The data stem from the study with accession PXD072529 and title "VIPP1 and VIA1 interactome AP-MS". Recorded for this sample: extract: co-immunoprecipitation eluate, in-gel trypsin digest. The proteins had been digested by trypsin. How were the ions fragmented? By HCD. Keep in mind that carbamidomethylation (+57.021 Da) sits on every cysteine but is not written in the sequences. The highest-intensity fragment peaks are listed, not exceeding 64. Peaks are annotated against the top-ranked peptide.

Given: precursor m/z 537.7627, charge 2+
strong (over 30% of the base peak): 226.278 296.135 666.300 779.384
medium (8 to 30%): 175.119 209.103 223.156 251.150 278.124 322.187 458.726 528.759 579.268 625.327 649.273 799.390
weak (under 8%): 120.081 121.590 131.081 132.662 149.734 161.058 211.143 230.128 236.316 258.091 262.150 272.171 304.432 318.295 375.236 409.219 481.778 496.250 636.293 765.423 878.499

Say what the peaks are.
[(175.119, "y1"), (322.187, "y2"), (579.268, "y4"), (666.300, "y5"), (779.384, "y6"), (458.726, "y7++"), (296.135, "b3"), (409.219, "b4"), (496.250, "b5"), (649.273, "y5-NH3"), (278.124, "b3-H2O"), (131.081, "a2"), (528.759, "precursor-H2O++"), (209.103, "internal AH"), (223.156, "internal HI-CO"), (251.150, "internal HI"), (258.091, "internal PC"), (120.081, "Imm-F")]

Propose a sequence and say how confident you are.
SAHISPCFR
Assignment confidence: high